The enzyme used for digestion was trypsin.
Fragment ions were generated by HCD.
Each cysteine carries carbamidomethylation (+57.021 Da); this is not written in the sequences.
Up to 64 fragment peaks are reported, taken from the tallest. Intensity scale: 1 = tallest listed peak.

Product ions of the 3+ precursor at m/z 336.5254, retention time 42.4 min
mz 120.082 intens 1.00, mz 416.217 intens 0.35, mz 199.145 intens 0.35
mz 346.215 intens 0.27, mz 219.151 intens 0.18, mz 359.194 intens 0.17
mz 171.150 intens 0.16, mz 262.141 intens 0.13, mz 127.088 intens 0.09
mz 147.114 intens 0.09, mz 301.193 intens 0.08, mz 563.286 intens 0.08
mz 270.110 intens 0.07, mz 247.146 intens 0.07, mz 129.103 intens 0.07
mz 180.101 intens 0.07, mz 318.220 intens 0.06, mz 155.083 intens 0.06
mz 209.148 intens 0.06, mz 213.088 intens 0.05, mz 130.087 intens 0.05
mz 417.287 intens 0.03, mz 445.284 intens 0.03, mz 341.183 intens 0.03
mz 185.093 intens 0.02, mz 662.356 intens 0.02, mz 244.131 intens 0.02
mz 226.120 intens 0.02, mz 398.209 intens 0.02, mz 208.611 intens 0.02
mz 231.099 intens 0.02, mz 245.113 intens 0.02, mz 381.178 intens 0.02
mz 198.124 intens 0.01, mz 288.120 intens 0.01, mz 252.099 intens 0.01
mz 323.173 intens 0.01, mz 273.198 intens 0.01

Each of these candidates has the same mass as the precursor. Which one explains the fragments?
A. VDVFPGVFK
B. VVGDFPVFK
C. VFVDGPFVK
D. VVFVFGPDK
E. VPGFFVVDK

D: VVFVFGPDK. Compare the matched b and y ions: 1 for A, 2 for B, 4 for C, 11 for D and 2 for E.

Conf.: secure, 99%
Peaks accounted for: 120.082 is immonium F, 127.088 is int GP-CO, 129.103 is y1-H2O, 130.087 is y1-NH3, 147.114 is y1, 155.083 is int GP, 171.150 is a2, 180.101 is y3++, 185.093 is int PD-CO, 199.145 is b2, 208.611 is y4++, 213.088 is int PD, 219.151 is int VF-CO, 244.131 is y2-H2O, 245.113 is y2-NH3, 247.146 is int VF, 262.141 is y2, 270.110 is int GPD, 318.220 is a3, 341.183 is y3-H2O, 346.215 is b3, 359.194 is y3, 398.209 is y4-H2O, 416.217 is y4, 417.287 is a4, 445.284 is b4, 563.286 is y5, 662.356 is y6